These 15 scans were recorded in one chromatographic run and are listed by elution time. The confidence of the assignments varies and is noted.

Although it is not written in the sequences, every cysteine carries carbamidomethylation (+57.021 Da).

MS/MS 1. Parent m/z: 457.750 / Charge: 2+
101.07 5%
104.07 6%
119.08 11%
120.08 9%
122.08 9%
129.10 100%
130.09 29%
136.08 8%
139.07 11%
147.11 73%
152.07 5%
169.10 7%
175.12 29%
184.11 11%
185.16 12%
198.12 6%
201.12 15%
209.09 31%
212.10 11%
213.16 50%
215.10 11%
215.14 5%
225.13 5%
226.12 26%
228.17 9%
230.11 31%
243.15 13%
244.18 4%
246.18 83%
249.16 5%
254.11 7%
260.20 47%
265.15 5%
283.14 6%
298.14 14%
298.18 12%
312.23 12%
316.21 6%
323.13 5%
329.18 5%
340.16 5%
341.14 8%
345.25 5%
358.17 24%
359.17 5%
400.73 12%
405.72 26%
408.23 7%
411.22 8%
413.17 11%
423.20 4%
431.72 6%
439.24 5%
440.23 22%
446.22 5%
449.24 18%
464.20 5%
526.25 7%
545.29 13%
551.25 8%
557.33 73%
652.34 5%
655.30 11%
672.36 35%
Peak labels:
mz,ion
147.11,y1+
260.20,y2+
557.33,y5+
672.36,y6+
400.73,y7++
243.15,b2+
358.17,b3+
655.30,b6+
129.10,y1-H2O+
130.09,y1-NH3+
225.13,b2-H2O+
226.12,b2-NH3+
340.16,b3-H2O+
341.14,b3-NH3+
449.24,precursor-NH3++
298.14,internal PAE
411.22,internal PAEI
413.17,internal N[+0.9840]PAE
Proposed sequence: NKN[+0.9840]PAEIK
Assignment confidence: 99%
Other contenders: none
Stretches of unproven order: P4-E6

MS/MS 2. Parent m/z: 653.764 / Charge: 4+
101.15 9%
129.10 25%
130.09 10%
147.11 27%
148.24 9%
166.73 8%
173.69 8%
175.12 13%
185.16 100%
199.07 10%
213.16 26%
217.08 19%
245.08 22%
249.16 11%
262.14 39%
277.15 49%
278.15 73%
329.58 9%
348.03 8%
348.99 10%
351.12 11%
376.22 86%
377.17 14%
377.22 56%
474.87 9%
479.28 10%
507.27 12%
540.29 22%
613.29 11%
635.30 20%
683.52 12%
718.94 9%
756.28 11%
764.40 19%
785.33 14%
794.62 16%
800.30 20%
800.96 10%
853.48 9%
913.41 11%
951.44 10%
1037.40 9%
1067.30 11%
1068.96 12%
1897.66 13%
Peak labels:
mz,ion
147.11,y1+
262.14,y2+
377.17,y3+
613.29,y5+
785.33,y7+
913.41,y9+
718.94,y19+++
800.30,y21+++
213.16,b2+
129.10,y1-H2O+
130.09,y1-NH3+
185.16,a2+
Proposed sequence: LVDETDEDHHDMM[+15.9949]NGAGDHVDDK at M+1
Assignment confidence: 45%
Other contenders: LVDETDEDHHDM[+15.9949]MNGAGDHVDDK at M+1 - 40%
The peaks do not settle the modification site.

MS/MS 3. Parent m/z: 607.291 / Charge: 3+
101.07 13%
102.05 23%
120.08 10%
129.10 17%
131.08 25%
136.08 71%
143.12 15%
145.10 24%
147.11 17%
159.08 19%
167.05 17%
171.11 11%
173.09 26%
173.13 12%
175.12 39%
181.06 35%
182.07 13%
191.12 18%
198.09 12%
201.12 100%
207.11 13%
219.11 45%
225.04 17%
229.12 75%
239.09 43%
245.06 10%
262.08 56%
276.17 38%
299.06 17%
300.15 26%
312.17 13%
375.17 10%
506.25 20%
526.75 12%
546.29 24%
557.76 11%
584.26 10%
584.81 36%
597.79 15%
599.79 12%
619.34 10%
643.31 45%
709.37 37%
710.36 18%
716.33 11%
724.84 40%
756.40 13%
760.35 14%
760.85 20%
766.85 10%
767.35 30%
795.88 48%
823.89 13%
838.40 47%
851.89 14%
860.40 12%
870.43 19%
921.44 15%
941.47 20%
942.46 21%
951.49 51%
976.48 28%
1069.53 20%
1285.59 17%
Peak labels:
mz,ion
175.12,y1+
276.17,y2+
506.25,y4+
619.34,y5+
756.40,y6+
870.43,y7+
941.47,y8+
1069.53,y9+
599.79,y10++
1285.59,y11+
643.31,y11++
724.84,y12++
760.35,y13++
795.88,y14++
860.40,y15++
229.12,b2+
300.15,b3+
526.75,y9-NH3++
716.33,y12-NH3++
851.89,y15-NH3++
201.12,a2+
101.07,immonium Q
102.05,immonium E
136.08,immonium Y
760.85,y13++ 13C
Proposed sequence: VEAAYSEQANHLTETR at M+1
Assignment confidence: 99%
Other contenders: none
Stretches of unproven order: T13-E14

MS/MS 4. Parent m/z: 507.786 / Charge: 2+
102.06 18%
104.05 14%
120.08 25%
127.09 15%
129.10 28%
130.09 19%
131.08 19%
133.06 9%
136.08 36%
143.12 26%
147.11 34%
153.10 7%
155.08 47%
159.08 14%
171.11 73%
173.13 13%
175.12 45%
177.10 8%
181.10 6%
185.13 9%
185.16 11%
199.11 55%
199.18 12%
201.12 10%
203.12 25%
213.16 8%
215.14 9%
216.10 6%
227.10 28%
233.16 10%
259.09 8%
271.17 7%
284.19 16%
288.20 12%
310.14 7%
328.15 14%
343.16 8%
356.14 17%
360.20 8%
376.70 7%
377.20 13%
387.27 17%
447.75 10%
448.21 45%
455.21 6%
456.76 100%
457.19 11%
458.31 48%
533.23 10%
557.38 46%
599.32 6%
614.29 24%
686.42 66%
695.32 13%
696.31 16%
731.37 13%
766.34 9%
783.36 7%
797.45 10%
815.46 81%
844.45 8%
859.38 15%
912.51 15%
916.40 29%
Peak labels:
mz,ion
175.12,y1+
288.20,y2+
387.27,y3+
458.31,y4+
557.38,y5+
686.42,y6+
815.46,y7+
912.51,y8+
456.76,y8++
199.11,b2+
328.15,b3+
457.19,b4+
271.17,y2-NH3+
797.45,y7-H2O+
447.75,y8-H2O++
181.10,b2-H2O+
310.14,b3-H2O+
171.11,a2+
185.16,internal VL-CO
213.16,internal VL
227.10,internal PE
259.09,internal EE
284.19,internal AVL
356.14,internal PEE
455.21,internal PEEV
102.06,immonium E
Proposed sequence: TPEEVAVLR at M+1
Assignment confidence: 99%
Other contenders: none
Stretches of unproven order: none

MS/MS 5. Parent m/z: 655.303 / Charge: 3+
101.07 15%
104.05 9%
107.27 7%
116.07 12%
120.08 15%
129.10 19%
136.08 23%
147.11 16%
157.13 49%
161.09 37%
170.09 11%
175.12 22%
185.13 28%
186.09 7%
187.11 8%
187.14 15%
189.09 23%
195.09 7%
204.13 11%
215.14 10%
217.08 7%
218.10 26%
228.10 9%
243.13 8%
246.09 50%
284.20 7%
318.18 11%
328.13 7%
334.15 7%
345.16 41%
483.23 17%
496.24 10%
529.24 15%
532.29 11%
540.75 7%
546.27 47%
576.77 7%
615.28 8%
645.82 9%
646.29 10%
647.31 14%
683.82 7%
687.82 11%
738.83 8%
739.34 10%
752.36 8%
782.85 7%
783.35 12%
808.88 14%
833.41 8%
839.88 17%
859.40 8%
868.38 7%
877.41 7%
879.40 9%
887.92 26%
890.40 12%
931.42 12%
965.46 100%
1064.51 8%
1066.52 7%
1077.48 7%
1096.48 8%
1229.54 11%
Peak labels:
mz,ion
147.11,y1+
204.13,y2+
318.18,y3+
546.27,y5+
687.82,y12++
808.88,y14++
859.40,y15++
887.92,y16++
931.42,y17++
189.09,b2+
129.10,y1-H2O+
187.11,y2-NH3+
529.24,y5-NH3+
879.40,y16-NH3++
228.10,b3-H2O+
161.09,a2+
101.07,immonium Q
104.05,immonium M
Proposed sequence: TSGTNQDRPESMLPMNGK at M+1
Assignment confidence: 90%
Other contenders: none
Stretches of unproven order: N5-Q6, D7-L13, P14-M15

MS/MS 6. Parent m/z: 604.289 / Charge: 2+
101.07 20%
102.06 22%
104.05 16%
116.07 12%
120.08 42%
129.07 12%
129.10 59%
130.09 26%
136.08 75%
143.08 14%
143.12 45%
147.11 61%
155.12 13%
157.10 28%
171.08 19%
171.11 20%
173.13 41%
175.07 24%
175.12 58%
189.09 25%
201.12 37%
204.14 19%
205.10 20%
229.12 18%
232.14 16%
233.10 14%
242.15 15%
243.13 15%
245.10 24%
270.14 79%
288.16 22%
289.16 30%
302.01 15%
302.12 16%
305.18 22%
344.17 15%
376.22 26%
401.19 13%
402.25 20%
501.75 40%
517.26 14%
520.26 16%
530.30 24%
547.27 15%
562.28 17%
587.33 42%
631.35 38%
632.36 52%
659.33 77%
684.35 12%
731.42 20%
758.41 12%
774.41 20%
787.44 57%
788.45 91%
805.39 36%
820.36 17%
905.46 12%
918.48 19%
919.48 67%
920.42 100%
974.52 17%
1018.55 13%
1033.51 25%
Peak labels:
mz,ion
175.12,y1+
289.16,y2+
402.25,y3+
530.30,y4+
587.33,y5+
920.42,y7+
1033.51,y8+
517.26,y8++
175.07,b2+
288.16,b3+
270.14,b3-H2O+
101.07,immonium Q
Proposed sequence: SSIDW[+31.9898]GQINR
Assignment confidence: 90%
Other contenders: none
Stretches of unproven order: D4-W5

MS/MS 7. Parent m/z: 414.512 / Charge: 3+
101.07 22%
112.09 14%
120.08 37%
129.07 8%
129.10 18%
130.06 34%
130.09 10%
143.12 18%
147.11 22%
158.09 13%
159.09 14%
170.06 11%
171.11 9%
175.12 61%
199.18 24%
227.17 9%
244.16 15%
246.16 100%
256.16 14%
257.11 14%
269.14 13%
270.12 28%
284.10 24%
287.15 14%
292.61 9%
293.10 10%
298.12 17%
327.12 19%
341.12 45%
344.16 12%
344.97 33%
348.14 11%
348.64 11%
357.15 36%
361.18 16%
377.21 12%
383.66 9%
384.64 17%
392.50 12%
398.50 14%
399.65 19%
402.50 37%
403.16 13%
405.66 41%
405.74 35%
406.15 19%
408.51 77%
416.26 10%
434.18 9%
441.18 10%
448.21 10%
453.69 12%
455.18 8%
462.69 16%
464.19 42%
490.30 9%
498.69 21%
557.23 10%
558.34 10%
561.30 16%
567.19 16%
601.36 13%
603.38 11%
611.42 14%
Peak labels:
mz,ion
175.12,y1+
246.16,y2+
361.18,y3+
448.21,y4+
561.30,y5+
464.19,y8++
557.23,y9++
567.19,b4+
158.09,y1-NH3+
344.16,y3-NH3+
405.66,y7-H2O++
406.15,y7-NH3++
455.18,y8-H2O++
298.12,b2-NH3+
101.07,a1+
287.15,a2+
408.51,precursor-H2O+++
112.09,immonium R-NH3
159.09,immonium W
Proposed sequence: QWVDNLSDAR with a calcium ion in place of two protons (+37.947 Da) (unlocalised)
Assignment confidence: 90%
Other contenders: none

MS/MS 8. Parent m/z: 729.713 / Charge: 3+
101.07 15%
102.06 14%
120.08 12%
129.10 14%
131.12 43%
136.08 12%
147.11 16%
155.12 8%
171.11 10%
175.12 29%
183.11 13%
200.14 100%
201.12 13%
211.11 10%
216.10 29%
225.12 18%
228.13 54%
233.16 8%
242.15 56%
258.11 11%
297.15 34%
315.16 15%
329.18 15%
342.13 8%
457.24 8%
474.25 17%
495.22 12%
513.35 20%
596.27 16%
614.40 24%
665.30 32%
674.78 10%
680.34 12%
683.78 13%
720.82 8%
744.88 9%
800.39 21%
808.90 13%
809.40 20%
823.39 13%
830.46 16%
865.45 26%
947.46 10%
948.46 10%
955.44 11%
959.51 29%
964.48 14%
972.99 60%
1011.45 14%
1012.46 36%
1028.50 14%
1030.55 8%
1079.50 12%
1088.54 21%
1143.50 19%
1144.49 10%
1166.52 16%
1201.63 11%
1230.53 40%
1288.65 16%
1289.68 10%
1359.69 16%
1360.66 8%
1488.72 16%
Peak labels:
mz,ion
147.11,y1+
513.35,y4+
614.40,y5+
830.46,y7+
959.51,y8+
1088.54,y9+
1201.63,y10+
1288.65,y11+
1359.69,y12+
744.88,y13++
808.90,y14++
865.45,y15++
972.99,y17++
242.15,b2+
329.18,b3+
457.24,b4+
129.10,y1-H2O+
200.14,y3-NH3++
800.39,y14-NH3++
964.48,y17-NH3++
1028.50,y18-NH3++
225.12,b2-NH3+
809.40,b7-H2O+
183.11,internal SL-H2O
201.12,internal SL
216.10,internal QS
258.11,internal QE
101.07,immonium Q
102.06,immonium E
Proposed sequence: IQSQIQEASLEETDTPLRK at M+1
Assignment confidence: 99%
Other contenders: none
Stretches of unproven order: I1-Q2, T13-D14, P16-R18

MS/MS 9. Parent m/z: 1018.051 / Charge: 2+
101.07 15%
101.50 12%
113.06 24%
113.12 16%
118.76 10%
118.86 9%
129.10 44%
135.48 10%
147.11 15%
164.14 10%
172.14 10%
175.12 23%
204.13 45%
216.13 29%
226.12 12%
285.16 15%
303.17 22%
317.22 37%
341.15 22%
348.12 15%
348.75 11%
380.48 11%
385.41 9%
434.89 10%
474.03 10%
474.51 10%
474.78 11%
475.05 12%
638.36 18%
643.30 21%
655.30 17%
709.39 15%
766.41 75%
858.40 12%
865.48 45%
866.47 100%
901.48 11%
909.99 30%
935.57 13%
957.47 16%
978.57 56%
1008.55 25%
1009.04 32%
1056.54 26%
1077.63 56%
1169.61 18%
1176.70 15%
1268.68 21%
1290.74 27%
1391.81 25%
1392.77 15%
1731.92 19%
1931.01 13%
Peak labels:
mz,ion
147.11,y1+
204.13,y2+
317.22,y3+
638.36,y6+
709.39,y7+
766.41,y8+
865.48,y9+
978.57,y10+
1077.63,y11+
1176.70,y12+
1290.74,y13+
1391.81,y14+
1731.92,y17+
866.47,y17++
909.99,y18++
216.13,b2+
303.17,b3+
643.30,b6+
858.40,b8+
957.47,b9+
1056.54,b10+
1169.61,b11+
1268.68,b12+
129.10,y1-H2O+
901.48,y18-NH3++
285.16,b3-H2O+
1008.55,precursor-H2O++
1009.04,precursor-NH3++
226.12,internal PQ
341.15,internal PQD
101.07,immonium Q
Proposed sequence: SKSPQDTNVVIVGATGYIGK at M+1
Assignment confidence: 99%
Other contenders: none
Stretches of unproven order: S1-K2, P4-D6, T15-Y17

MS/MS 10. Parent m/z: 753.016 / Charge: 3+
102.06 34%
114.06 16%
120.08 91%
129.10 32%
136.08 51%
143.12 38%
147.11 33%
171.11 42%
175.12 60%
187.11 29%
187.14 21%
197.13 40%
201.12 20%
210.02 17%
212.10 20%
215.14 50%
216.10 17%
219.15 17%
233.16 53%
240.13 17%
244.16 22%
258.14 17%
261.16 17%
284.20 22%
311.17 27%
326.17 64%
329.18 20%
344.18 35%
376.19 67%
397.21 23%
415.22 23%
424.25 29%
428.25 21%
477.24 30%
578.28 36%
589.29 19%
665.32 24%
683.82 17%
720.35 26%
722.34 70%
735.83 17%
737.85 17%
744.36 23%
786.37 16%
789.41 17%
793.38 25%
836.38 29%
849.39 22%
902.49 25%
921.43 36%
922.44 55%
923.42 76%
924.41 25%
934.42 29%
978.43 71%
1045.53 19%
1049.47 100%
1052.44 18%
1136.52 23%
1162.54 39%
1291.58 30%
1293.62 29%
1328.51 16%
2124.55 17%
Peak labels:
mz,ion
175.12,y1+
376.19,y4+
477.24,y5+
578.28,y6+
665.32,y7+
722.34,y8+
836.38,y9+
923.42,y10+
171.11,b2+
284.20,b3+
934.42,y19-H2O++
978.43,y20-NH3++
424.25,b5-H2O+
143.12,a2+
240.13,internal SAV-H2O
258.14,internal SAV
102.06,immonium E
Proposed sequence: GLISAVSNSVM[+15.9949]EESNGSTTSGGR at M+1
Assignment confidence: 55%
Other contenders: GLISAVSN[+0.9840]SVM[+15.9949]EESNGSTTSGGR - 30%
The 1 Da shift has two readings: isotope or deamidation.

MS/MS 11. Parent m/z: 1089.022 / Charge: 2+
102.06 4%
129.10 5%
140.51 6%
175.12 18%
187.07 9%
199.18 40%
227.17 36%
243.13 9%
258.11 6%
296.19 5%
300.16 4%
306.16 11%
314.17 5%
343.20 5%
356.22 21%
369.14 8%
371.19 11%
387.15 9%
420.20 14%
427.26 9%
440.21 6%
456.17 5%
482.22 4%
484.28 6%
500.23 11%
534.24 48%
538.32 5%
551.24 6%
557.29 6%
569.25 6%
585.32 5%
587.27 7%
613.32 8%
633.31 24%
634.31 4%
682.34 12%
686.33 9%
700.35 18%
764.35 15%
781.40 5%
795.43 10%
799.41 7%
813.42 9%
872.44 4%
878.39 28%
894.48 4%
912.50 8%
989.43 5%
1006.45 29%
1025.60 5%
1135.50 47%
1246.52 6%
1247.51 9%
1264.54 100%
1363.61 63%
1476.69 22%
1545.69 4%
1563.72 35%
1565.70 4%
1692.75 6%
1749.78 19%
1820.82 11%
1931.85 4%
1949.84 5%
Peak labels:
mz,ion
175.12,y1+
306.16,y2+
420.20,y3+
534.24,y4+
633.31,y5+
764.35,y6+
878.39,y7+
1006.45,y8+
1135.50,y9+
1264.54,y10+
1363.61,y11+
1476.69,y12+
1563.72,y13+
1692.75,y14+
1749.78,y15+
1820.82,y16+
1949.84,y17+
227.17,b2+
356.22,b3+
427.26,b4+
484.28,b5+
613.32,b6+
700.35,b7+
912.50,b9+
989.43,y8-NH3+
1246.52,y10-H2O+
1247.51,y10-NH3+
1545.69,y13-H2O+
1931.85,y17-H2O+
682.34,b7-H2O+
795.43,b8-H2O+
894.48,b9-H2O+
199.18,a2+
585.32,a6+
187.07,internal GE
243.13,internal IE
258.11,internal EQ
314.17,internal IEA
369.14,internal EEQ-H2O
371.19,internal IEAG
387.15,internal EEQ
102.06,immonium E
Proposed sequence: LIEAGESLVEEQNMVNNMR at M+1
Assignment confidence: 99%
Other contenders: none
Stretches of unproven order: none

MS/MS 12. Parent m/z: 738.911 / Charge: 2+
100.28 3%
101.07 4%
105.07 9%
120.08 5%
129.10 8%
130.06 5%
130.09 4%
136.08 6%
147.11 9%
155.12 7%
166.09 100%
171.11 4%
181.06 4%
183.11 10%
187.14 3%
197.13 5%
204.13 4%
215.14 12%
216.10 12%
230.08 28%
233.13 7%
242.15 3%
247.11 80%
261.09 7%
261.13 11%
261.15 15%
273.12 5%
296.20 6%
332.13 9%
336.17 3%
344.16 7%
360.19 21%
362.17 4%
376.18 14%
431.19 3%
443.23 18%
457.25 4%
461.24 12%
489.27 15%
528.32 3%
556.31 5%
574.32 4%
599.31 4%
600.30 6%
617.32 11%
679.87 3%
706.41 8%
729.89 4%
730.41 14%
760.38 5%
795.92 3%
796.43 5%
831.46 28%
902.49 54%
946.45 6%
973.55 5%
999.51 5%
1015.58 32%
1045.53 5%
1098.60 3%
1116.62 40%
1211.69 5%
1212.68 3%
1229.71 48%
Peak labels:
mz,ion
147.11,y1+
204.13,y2+
261.15,y3+
376.18,y4+
489.27,y5+
617.32,y6+
730.41,y7+
831.46,y8+
902.49,y9+
1015.58,y10+
1116.62,y11+
1229.71,y12+
247.11,b2+
360.19,b3+
461.24,b4+
574.32,b5+
129.10,y1-H2O+
130.09,y1-NH3+
599.31,y6-H2O+
600.30,y6-NH3+
1211.69,y12-H2O+
1212.68,y12-NH3+
679.87,y13-H2O++
183.11,b2-CH4SO+
296.20,b3-CH4SO+
443.23,b4-H2O+
556.31,b5-H2O+
706.41,precursor-CH4SO++
729.89,precursor-NH3++
187.14,internal LT-CO
197.13,internal LT-H2O
215.14,internal LT
233.13,internal M[+15.9949]L-CO
242.15,internal LQ
261.13,internal M[+15.9949]L
344.16,internal M[+15.9949]LT-H2O
362.17,internal M[+15.9949]LT
101.07,immonium Q
Proposed sequence: VM[+15.9949]LTLATLQLDGGK at M+1
Assignment confidence: 99%
Other contenders: none
Stretches of unproven order: V1-M2

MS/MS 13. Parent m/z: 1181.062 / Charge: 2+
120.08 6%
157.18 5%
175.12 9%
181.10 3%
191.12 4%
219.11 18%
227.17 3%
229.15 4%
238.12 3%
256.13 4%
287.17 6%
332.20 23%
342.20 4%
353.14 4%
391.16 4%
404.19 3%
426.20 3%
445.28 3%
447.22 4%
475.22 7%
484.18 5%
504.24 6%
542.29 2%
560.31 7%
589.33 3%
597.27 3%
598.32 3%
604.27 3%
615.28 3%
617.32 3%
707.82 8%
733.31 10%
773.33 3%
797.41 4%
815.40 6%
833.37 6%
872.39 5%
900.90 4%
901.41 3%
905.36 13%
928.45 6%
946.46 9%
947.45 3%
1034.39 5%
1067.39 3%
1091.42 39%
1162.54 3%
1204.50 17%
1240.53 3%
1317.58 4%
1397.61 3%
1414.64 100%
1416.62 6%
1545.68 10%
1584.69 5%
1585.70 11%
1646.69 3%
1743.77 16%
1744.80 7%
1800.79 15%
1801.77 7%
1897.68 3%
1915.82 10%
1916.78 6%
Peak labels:
mz,ion
175.12,y1+
404.19,y3+
475.22,y4+
604.27,y5+
733.31,y6+
905.36,y8+
1034.39,y9+
1091.42,y10+
1204.50,y11+
1317.58,y12+
1414.64,y13+
707.82,y13++
1545.68,y14+
773.33,y14++
1743.77,y16+
872.39,y16++
1800.79,y17+
900.90,y17++
1915.82,y18+
219.11,b2+
332.20,b3+
445.28,b4+
560.31,b5+
617.32,b6+
946.46,b9+
1397.61,y13-NH3+
542.29,b5-H2O+
797.41,b8-H2O+
928.45,b9-H2O+
191.12,a2+
589.33,a6+
227.17,internal IL
238.12,internal GPT-H2O
256.13,internal GPT
342.20,internal ILD
120.08,immonium F
Proposed sequence: FAILDGPTMPIIGEGDEEANDR at M+1
Assignment confidence: 99%
Other contenders: none
Stretches of unproven order: F1-A2, P7-T8, G15-D16, N20-D21

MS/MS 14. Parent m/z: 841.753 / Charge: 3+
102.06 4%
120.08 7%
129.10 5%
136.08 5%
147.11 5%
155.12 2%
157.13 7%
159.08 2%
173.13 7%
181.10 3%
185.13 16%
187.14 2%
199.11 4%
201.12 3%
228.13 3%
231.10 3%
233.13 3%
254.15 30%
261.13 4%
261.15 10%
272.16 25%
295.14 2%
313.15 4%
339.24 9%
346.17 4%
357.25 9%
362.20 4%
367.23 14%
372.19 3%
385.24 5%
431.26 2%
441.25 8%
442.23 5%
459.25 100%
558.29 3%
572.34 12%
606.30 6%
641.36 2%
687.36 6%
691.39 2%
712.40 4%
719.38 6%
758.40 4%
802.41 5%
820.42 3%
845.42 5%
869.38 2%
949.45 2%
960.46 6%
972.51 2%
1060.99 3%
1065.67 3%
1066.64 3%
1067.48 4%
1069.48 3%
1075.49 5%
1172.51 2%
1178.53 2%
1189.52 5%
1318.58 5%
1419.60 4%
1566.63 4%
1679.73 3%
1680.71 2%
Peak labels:
mz,ion
147.11,y1+
261.15,y2+
362.20,y3+
459.25,y4+
572.34,y5+
687.36,y6+
758.40,y7+
960.46,y9+
1075.49,y10+
1189.52,y11+
1318.58,y12+
1679.73,y15+
185.13,b2+
272.16,b3+
385.24,b4+
129.10,y1-H2O+
441.25,y4-H2O+
442.23,y4-NH3+
1172.51,y11-NH3+
1060.99,y19-NH3++
254.15,b3-H2O+
367.23,b4-H2O+
712.40,b7-H2O+
972.51,b9-H2O+
157.13,a2+
357.25,a4+
159.08,internal AS
173.13,internal SI-CO
181.10,internal PT-H2O
199.11,internal PT
201.12,internal SI
231.10,internal TE
233.13,internal LM[+15.9949]-CO
261.13,internal LM[+15.9949]
295.14,internal PTN-H2O
313.15,internal PTN
346.17,internal PTF
606.30,internal PTFLM[+15.9949]
719.38,internal PTFLM[+15.9949]L
102.06,immonium E
120.08,immonium F
Proposed sequence: IASIPTFLM[+15.9949]LTENDDSADIPTNK at M+1
Assignment confidence: 99%
Other contenders: none
Stretches of unproven order: I1-A2, P5-L8, M9-T11, D15-S16

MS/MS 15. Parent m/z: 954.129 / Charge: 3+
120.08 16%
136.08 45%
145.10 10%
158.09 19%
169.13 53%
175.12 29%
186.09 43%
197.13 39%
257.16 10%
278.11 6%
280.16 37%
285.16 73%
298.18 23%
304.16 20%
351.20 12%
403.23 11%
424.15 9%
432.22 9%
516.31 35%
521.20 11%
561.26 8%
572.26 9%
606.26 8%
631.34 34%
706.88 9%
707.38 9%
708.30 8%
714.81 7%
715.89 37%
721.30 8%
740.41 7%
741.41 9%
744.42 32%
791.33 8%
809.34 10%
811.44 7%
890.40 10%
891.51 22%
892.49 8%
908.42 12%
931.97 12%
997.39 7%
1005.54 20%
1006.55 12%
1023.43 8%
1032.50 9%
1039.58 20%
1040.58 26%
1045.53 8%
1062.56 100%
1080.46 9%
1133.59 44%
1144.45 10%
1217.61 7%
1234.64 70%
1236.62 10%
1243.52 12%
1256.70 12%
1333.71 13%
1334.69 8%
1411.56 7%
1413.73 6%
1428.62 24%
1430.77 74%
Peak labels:
mz,ion
175.12,y1+
304.16,y2+
403.23,y3+
516.31,y4+
631.34,y5+
744.42,y6+
1005.54,y8+
1062.56,y9+
1133.59,y10+
1234.64,y11+
1333.71,y12+
1430.77,y13+
715.89,y13++
186.09,b2+
285.16,b3+
432.22,b4+
561.26,b5+
708.30,b6+
809.34,b7+
908.42,b8+
1023.43,b9+
1080.46,b10+
1243.52,b11+
1428.62,b13+
1045.53,y9-NH3+
1217.61,y11-NH3+
1413.73,y13-NH3+
706.88,y13-H2O++
707.38,y13-NH3++
791.33,b7-H2O+
890.40,b8-H2O+
1411.56,b13-NH3+
158.09,a2+
257.16,a3+
169.13,internal PV-CO
197.13,internal PV
278.11,internal YN
280.16,internal PVT-H2O
298.18,internal PVT
424.15,internal FEM[+15.9949]
120.08,immonium F
136.08,immonium Y
Proposed sequence: NAVFEM[+15.9949]TVDGYNAPVTAGNFIDLVER at M+2
Assignment confidence: 99%
Other contenders: none
Stretches of unproven order: N1-A2, N12-A13, N19-F20

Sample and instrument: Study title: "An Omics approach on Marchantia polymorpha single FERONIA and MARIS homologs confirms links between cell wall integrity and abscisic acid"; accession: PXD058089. This sample is of Marchantia polymorpha origin. The sample: run type: fraction series; material: thallus with rhizoids; pooled conditions: Tak-1, Tak-2, Mpfer-1, Mpmri-1; extract: strong cation exchange fractionation; fraction: SCX fraction 6. The proteins were cleaved with trypsin. Measured on Q Exactive Plus (HCD).